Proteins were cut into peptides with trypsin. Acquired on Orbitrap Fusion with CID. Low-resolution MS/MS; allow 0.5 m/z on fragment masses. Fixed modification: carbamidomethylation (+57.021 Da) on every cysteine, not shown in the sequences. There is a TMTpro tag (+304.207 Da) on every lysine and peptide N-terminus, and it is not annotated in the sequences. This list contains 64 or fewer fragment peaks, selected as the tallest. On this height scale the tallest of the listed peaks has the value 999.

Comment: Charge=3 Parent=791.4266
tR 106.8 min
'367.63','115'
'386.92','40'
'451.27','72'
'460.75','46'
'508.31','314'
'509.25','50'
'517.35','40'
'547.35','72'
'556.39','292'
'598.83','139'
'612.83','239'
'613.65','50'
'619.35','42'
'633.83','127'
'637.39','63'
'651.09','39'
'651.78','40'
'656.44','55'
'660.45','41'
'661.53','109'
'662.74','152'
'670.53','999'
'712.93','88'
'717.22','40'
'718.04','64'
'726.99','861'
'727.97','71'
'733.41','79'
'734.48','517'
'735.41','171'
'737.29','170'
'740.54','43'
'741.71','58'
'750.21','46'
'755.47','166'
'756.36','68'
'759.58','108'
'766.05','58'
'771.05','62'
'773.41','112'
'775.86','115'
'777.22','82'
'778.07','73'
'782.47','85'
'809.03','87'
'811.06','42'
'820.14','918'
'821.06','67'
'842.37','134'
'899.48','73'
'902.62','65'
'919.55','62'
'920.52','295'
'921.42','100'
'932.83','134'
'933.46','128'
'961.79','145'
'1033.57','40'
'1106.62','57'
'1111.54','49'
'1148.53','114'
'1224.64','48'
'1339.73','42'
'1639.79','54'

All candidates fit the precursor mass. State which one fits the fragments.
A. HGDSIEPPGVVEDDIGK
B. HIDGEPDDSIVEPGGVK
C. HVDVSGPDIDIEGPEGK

Answer: C
b and y ions matched to peaks: 4 for A, 5 for B and 27 for C.

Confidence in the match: 99%
What each peak is: [(367.63, "y4²⁺"), (451.27, "y1"), (460.75, "y6²⁺"), (508.31, "y2"), (509.25, "y2+i"), (517.35, "y7²⁺"), (547.35, "b8-H2O²⁺"), (556.39, "b8²⁺"), (612.83, "b9²⁺"), (619.35, "y3-H2O"), (637.39, "y3"), (656.44, "b3"), (661.53, "b10-H2O²⁺"), (670.53, "b10²⁺"), (718.04, "b11-H2O²⁺"), (726.99, "b11²⁺"), (734.48, "y4"), (735.41, "y4+i"), (737.29, "y11²⁺ or b4-H2O"), (755.47, "b4"), (756.36, "b4+i"), (766.05, "y12²⁺"), (773.41, "y5-H2O"), (782.47, "b12-H2O²⁺"), (811.06, "b13-H2O²⁺"), (820.14, "b13²⁺"), (842.37, "b5"), (899.48, "b6"), (920.52, "y6"), (921.42, "y6+i"), (932.83, "b15²⁺"), (961.79, "b16²⁺"), (1033.57, "y7"), (1111.54, "b8"), (1148.53, "y8"), (1224.64, "b9"), (1339.73, "b10")]